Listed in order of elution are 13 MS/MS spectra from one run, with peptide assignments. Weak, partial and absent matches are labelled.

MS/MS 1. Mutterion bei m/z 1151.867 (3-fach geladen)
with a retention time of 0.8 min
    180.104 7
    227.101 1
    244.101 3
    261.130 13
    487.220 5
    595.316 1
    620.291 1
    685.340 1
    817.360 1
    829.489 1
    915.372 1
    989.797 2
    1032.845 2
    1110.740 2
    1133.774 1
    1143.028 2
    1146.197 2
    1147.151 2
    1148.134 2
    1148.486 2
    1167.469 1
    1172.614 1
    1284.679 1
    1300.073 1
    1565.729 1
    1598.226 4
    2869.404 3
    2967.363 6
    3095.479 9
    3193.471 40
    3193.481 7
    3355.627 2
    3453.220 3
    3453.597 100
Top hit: LM(ox)PEPTAVALLYAQQQQQLM(ox)HDNMGS(ph)GIEK 60%
Fragment ions: 915.372 = y8, 1167.469 = y10, 1300.073 = y22 2+, 2967.363 = y26, 3193.471 = y28, 261.130 = b2, 487.220 = b4, 2869.404 = y26-H3PO4, 3095.479 = y28-H3PO4, 1146.197 = p-NH3 3+, 3453.597 = p

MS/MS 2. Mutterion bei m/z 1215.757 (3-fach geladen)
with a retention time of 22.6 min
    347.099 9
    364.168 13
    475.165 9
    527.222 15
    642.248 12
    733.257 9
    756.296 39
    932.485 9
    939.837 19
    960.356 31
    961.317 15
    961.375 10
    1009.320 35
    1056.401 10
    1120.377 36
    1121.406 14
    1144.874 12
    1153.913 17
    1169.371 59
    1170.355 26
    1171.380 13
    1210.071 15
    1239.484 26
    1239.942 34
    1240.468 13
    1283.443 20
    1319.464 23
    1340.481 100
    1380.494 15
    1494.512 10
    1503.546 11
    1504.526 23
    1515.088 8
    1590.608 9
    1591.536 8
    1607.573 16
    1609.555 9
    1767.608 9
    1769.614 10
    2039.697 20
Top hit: C(cam)GEQGSNM(ox)EC(cam)PNNLC(cam)C(cam)SQYGYC(cam)GM(ox)GGDYC(cam)GK 99%
Theoretical neutral mass: 3644.2594 Da; Share of listed intensity explained: 59%; Stretches of unproven order: C1-E3, G5-N7, M8-E9, P11-N13, C16-Q18, G23-M24, C29-K31
Fragment ions: 364.168 = y3, 527.222 = y4, 642.248 = y5, 756.296 = y7, 960.356 = y9, 1120.377 = y10, 1283.443 = y11, 1340.481 = y12, 1503.546 = y13, 939.837 = y16 2+, 347.099 = b3, 475.165 = b4, 733.257 = b7, 1009.320 = b9, 1169.371 = b10, 1494.512 = b13, 1607.573 = b14, 1767.608 = b15, 1210.071 = p-NH3 3+

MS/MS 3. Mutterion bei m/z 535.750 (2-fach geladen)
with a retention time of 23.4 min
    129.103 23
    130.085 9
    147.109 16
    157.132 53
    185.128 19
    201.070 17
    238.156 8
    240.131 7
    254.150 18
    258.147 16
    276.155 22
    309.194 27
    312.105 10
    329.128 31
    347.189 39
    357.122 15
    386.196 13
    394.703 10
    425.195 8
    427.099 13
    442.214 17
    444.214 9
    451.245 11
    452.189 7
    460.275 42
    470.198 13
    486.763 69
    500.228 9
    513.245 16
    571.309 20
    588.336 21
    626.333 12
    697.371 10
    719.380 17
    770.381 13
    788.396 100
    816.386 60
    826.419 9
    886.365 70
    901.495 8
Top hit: ALS(ph)MQLAEK 99%
Theoretical neutral mass: 1069.4879 Da; Share of listed intensity explained: 69%; Stretches of unproven order: E8-K9
Fragment ions: 276.155 = y2, 347.189 = y3, 460.275 = y4, 588.336 = y5, 719.380 = y6, 886.365 = y7, 500.228 = y8 2+, 185.128 = b2, 129.103 = y1-H2O, 130.085 = y1-NH3, 258.147 = y2-H2O, 571.309 = y5-NH3, 788.396 = y7-H3PO4, 394.703 = y7-H3PO4 2+, 901.495 = y8-H3PO4, 451.245 = y8-H3PO4 2+, 254.150 = b3-H3PO4, 513.245 = b5-H3PO4, 626.333 = b6-H3PO4, 697.371 = b7-H3PO4, 826.419 = b8-H3PO4, 157.132 = a2, 486.763 = p-H3PO4 2+

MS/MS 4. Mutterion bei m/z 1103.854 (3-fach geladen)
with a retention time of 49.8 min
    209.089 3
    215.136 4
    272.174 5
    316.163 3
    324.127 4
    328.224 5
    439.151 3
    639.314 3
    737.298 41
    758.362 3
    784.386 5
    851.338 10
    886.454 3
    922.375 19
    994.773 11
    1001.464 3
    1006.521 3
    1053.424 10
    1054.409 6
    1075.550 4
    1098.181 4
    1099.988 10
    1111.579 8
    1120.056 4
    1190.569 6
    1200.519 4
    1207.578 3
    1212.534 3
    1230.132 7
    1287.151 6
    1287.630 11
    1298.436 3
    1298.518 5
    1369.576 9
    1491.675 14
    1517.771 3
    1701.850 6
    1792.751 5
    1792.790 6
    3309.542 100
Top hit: TLLPATSDSPKPPPDPSPAAASSAMANPSNS(ph)PR 80% / TLLPATSDSPKPPPDPSPAAASSAMANPS(ph)NSPR 10%
Fragment ions under the best match: 272.174 = y2, 737.298 = y6, 851.338 = y7, 922.375 = y8, 1053.424 = y9, 1298.518 = y12, 1369.576 = y13, 1792.751 = y18, 1099.988 = y22 2+, 1212.534 = y24 2+, 1491.675 = y30 2+, 215.136 = b2, 328.224 = b3, 886.454 = b9, 1111.579 = b11, 1517.771 = b15, 1701.850 = b17, 1006.521 = b21 2+, 1230.132 = b26 2+, 1287.151 = b27 2+, 639.314 = y6-H3PO4, 1200.519 = y12-H3PO4, 1120.056 = b24-H2O 2+, 1098.181 = p-NH3 3+, 3309.542 = p

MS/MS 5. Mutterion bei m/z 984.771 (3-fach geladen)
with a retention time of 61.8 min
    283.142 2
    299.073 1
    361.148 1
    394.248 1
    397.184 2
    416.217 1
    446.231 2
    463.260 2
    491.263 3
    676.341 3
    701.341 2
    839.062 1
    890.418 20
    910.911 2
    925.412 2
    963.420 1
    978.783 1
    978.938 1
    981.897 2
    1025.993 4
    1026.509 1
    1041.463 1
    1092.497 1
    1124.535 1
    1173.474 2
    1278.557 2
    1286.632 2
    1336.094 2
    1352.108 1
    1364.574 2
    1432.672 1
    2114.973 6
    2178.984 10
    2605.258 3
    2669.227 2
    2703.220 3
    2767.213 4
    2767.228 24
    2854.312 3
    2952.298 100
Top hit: NAPGGPLS(ph)PGGFSVNRPGTGGM(ox)M(ox)PGMPGSR 85%
Theoretical neutral mass: 2951.2878 Da; Share of listed intensity explained: 64%; Stretches of unproven order: N1-A2, P6-L7, G10-F12, S13-R16, P17-M23, P24-R30
Fragment ions: 701.341 = y7, 1364.574 = y14, 910.911 = y18 2+, 1041.463 = y21 2+, 2178.984 = y22, 1173.474 = y23 2+, 1278.557 = y25 2+, 2767.213 = y28, 283.142 = b3, 397.184 = b5, 2114.973 = y22-CH4SO, 2669.227 = y28-H3PO4, 2703.220 = y28-CH4SO, 676.341 = b8-H3PO4, 978.783 = p-H2O 3+, 2952.298 = p

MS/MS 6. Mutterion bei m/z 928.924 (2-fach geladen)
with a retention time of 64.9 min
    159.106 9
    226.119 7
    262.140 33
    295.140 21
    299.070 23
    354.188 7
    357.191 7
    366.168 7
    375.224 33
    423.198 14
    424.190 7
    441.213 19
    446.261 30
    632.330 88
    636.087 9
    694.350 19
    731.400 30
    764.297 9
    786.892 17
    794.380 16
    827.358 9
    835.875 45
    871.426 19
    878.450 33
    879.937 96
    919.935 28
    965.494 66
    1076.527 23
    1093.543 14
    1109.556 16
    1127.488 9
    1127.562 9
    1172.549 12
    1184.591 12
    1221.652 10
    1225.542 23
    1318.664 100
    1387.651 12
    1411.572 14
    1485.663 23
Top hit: SVGQS(ph)PQQSFVGEALDK 99%
Theoretical neutral mass: 1855.8353 Da; Share of listed intensity explained: 69%; Stretches of unproven order: S1-V2, G3-Q4, P6-Q7, S9-F10, G12-E13, D16-K17
Fragment ions: 262.140 = y2, 375.224 = y3, 446.261 = y4, 632.330 = y6, 731.400 = y7, 965.494 = y9, 1093.543 = y10, 1318.664 = y12, 1485.663 = y13, 835.875 = y15 2+, 764.297 = b7, 1076.527 = y10-NH3, 694.350 = y13-H3PO4 2+, 786.892 = y15-H3PO4 2+, 827.358 = y15-NH3 2+, 226.119 = b3-H2O, 441.213 = b5-H3PO4, 794.380 = b8-H3PO4, 879.937 = p-H3PO4 2+

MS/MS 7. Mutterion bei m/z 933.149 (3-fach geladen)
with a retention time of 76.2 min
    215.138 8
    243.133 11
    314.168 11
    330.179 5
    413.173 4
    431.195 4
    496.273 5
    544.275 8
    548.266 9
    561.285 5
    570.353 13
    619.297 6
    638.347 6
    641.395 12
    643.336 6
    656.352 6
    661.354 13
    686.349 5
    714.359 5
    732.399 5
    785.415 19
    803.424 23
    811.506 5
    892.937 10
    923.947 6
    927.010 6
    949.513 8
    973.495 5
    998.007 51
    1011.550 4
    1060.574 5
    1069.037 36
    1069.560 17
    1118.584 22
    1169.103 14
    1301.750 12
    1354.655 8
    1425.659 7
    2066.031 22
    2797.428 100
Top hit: IEAFTVAAPISQTS(ph)PQQHAVAPVGVAK 55% / IEAFTVAAPIS(ph)QTSPQQHAVAPVGVAK 20% / IEAFTVAAPISQT(ph)SPQQHAVAPVGVAK 15%
Fragment ions under the best match: 570.353 = y6, 641.395 = y7, 811.506 = y9, 1301.750 = y13, 892.937 = y17 2+, 998.007 = y19 2+, 2066.031 = y20, 1069.037 = y21 2+, 1118.584 = y22 2+, 1169.103 = y23 2+, 243.133 = b2, 314.168 = b3, 661.354 = b6, 732.399 = b7, 803.424 = b8, 544.275 = b5-H2O, 643.336 = b6-H2O, 785.415 = b8-H2O, 215.138 = a2, 2797.428 = p

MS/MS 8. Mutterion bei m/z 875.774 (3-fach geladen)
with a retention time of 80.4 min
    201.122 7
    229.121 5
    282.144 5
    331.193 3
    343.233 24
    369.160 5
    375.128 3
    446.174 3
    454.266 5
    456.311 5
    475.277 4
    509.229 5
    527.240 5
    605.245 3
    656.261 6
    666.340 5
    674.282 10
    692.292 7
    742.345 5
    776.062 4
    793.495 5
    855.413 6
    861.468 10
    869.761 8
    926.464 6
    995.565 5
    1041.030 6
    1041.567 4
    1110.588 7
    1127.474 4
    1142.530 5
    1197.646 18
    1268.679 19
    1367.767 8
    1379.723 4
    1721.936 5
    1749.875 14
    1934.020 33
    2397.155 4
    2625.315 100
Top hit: EVASGTM(ox)PDPGSLVASDTTSLHIPVK 90%
Theoretical neutral mass: 2624.3003 Da; Share of listed intensity explained: 75%; Stretches of unproven order: E1-V2, A3-T6, P8-D9, P10-L13, S16-T19, S20-H22, P24-K26
Fragment ions: 343.233 = y3, 456.311 = y4, 793.495 = y7, 1197.646 = y11, 1268.679 = y12, 1367.767 = y13, 1721.936 = y17, 861.468 = y17 2+, 1934.020 = y19, 1041.030 = y20 2+, 2397.155 = y24, 229.121 = b2, 692.292 = b7, 282.144 = b3-H2O, 527.240 = b6-H2O, 674.282 = b7-H2O, 1127.474 = b12-H2O, 201.122 = a2, 869.761 = p-H2O 3+, 2625.315 = p, 454.266 = int(PGSLV)

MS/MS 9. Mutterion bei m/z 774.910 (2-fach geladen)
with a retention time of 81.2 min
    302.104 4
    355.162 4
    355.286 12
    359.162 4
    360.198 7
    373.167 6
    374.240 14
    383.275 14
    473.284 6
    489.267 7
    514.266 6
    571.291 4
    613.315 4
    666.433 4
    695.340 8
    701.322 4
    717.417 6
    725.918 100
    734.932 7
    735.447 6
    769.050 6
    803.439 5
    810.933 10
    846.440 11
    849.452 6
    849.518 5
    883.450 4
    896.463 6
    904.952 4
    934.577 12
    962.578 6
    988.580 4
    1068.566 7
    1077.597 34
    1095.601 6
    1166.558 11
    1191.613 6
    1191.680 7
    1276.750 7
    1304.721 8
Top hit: RLIPSVS(ph)NIDNLK 85% / RLIPS(ph)VSNIDNLK 10%
Theoretical neutral mass: 1547.8073 Da; Share of listed intensity explained: 57%; Stretches of unproven order: R1-I3, P4-V6, S7-I9, N11-K13
Fragment ions under the best match: 374.240 = y3, 489.267 = y4, 1166.558 = y10, 383.275 = b3, 666.433 = b6, 1068.566 = y10-H3PO4, 735.447 = b7-H3PO4, 962.578 = b9-H3PO4, 1077.597 = b10-H3PO4, 1304.721 = b12-H3PO4, 355.286 = a3, 725.918 = p-H3PO4 2+

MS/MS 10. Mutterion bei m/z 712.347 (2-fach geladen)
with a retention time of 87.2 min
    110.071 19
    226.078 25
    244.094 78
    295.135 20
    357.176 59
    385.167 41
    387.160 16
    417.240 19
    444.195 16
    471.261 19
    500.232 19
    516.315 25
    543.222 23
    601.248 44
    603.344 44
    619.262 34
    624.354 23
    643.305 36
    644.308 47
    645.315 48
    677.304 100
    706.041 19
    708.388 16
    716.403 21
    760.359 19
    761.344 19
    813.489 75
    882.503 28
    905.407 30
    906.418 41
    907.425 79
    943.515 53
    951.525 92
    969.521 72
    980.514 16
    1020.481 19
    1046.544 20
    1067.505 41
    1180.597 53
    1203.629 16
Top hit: NEISS(ph)PISVLER 98%
Theoretical neutral mass: 1422.6756 Da; Share of listed intensity explained: 35%; Stretches of unproven order: N1-E2, S4-S5, P6-I7, L10-R12
Fragment ions: 417.240 = y3, 516.315 = y4, 603.344 = y5, 813.489 = y7, 1067.505 = y9, 1180.597 = y10, 244.094 = b2, 357.176 = b3, 882.503 = y8-H3PO4, 969.521 = y9-H3PO4, 226.078 = b2-H2O

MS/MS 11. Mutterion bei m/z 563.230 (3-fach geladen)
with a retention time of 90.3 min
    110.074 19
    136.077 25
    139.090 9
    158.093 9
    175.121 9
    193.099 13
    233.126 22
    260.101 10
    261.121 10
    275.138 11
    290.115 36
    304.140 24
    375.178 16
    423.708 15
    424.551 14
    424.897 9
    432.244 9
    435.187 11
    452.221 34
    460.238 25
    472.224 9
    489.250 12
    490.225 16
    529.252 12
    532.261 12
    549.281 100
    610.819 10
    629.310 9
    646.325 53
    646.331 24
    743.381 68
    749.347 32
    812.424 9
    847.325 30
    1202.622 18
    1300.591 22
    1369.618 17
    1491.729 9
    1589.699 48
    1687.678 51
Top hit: GYS(ph)PHRS(ph)PPPYGGR 90% / GY(ph)S(ph)PHRSPPPYGGR 5%
Theoretical neutral mass: 1686.6705 Da; Share of listed intensity explained: 60%; Stretches of unproven order: G1-S3, P4-S7, Y11-G13
Fragment ions under the best match: 175.121 = y1, 452.221 = y4, 549.281 = y5, 275.138 = y5 2+, 646.331 = y6, 743.381 = y7, 1300.591 = y11, 158.093 = y1-NH3, 532.261 = y5-NH3, 629.310 = y6-NH3, 1202.622 = y11-H3PO4, 1369.618 = y12-H3PO4, 290.115 = b3-H3PO4, 847.325 = b7-H3PO4, 193.099 = a2, 1687.678 = p, 233.126 = int(PY-CO), 261.121 = int(PY), 110.074 = H immonium, 136.077 = Y immonium

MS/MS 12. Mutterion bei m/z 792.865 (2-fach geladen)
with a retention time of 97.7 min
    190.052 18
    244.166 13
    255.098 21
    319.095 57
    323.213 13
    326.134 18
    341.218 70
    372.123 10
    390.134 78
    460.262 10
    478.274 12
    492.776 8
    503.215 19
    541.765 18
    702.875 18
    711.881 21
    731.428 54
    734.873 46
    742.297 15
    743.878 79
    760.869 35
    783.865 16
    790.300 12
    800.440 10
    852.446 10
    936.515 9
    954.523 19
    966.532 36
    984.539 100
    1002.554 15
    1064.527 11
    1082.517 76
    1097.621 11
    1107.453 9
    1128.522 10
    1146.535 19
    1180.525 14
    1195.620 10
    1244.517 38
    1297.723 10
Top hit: (ac)-M(ox)EALPSS(ph)PRHPPK 98%
Theoretical neutral mass: 1583.7167 Da; Share of listed intensity explained: 77%; Stretches of unproven order: P5-S7, P8-R9, P12-K13
Fragment ions: 244.166 = y2, 341.218 = y3, 478.274 = y4, 731.428 = y6, 1082.517 = y9, 541.765 = y9 2+, 1195.620 = y10, 190.052 = b1, 319.095 = b2, 390.134 = b3, 503.215 = b4, 1107.453 = b9, 1244.517 = b10, 800.440 = y7-H3PO4, 984.539 = y9-H3PO4, 492.776 = y9-H3PO4 2+, 1097.621 = y10-H3PO4, 1297.723 = y12-H3PO4, 255.098 = b2-CH4SO, 326.134 = b3-CH4SO, 372.123 = b3-H2O, 790.300 = b7-CH4SO, 1146.535 = b10-H3PO4, 743.878 = p-H3PO4 2+, 760.869 = p-CH4SO 2+, 783.865 = p-H2O 2+

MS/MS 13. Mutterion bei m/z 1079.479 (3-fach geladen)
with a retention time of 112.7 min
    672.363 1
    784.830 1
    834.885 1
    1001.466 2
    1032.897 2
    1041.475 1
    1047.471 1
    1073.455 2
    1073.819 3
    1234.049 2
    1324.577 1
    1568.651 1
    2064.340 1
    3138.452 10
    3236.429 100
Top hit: RGANEEASSVHADEDLNGPYERS(ph)PNATAAK 55%
Fragment ions: 672.363 = y7, 834.885 = y15 2+, 1001.466 = b10, 1324.577 = b13, 1568.651 = b15, 784.830 = b15 2+, 1234.049 = b23-H3PO4 2+

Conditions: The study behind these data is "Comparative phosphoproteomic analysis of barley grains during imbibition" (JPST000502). The study asks how after-ripening, which reduces grain dormancy, changes phosphosignaling in barley embryos during water imbibition. Freshly harvested and after-ripened half-grains were imbibed for 0, 1, 3 and 10 h, and the phosphoproteomes of the dissected embryos were compared. Experimental condition: organism: Hordeum vulgare; strain: Golden Promise; material: embryo; extract: phosphopeptide enrichment (HAMMOC, titania). Digestion protease: trypsin. Measurements were performed with TripleTOF 5600 as the instrument.